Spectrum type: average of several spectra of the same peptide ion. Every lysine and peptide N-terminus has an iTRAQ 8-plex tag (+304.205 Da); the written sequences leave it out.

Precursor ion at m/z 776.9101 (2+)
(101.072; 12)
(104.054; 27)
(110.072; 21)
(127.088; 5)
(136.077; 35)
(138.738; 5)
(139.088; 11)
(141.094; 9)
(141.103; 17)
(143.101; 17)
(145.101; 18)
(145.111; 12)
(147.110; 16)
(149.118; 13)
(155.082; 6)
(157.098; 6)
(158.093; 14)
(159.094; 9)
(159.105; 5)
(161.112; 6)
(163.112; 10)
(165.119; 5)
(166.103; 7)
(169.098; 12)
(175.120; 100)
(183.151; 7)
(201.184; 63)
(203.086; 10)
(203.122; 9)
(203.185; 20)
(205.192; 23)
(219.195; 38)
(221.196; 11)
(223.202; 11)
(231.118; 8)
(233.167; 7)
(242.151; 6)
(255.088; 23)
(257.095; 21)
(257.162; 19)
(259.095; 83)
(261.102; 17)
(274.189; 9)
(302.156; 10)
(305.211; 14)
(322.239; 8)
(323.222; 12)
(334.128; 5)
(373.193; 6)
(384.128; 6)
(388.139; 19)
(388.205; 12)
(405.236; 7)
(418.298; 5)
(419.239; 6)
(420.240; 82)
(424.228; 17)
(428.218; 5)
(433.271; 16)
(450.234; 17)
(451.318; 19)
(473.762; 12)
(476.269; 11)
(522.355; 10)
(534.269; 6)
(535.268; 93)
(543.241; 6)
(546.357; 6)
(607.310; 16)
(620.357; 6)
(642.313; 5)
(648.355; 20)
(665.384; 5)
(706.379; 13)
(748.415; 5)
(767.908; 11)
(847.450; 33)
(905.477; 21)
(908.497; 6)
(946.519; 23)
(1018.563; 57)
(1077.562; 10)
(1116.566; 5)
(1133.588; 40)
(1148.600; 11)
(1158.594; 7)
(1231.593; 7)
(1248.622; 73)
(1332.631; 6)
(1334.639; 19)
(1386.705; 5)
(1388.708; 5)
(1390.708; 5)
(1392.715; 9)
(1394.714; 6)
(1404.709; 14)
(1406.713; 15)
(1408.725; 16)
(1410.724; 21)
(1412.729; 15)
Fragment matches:
175.120: y1
535.268: b2
420.240: b1
1018.563: y9
1133.588: y10
847.450: b5
104.054: M immonium
946.519: b6
905.477: y8
648.355: b3
257.162: y2-NH3
607.310: y5
158.093: y1-NH3
305.211: tag ion
706.379: y6
101.072: Q immonium
388.205: y3-NH3
767.908: parent-H2O 2+
1148.600: b8
476.269: y4
302.156: internal AVM
1077.562: b7
274.189: y2
405.236: y3
373.193: internal AVMA
620.357: a3
1116.566: y10-NH3
428.218: internal DLQA
334.128: internal MAM
Interpretation: DDLQAVMAMVR, confident, 99%
Calculated mass: 1551.8056 Da | Bond coverage: 9 of 10 | Protein: Nucleotide-binding protein YajQ (yajQ, P0A8E7) | Location: 138-148 | Protein's organism: Escherichia coli

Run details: Sample species: Escherichia coli. For these spectra the fragmentation method was HCD.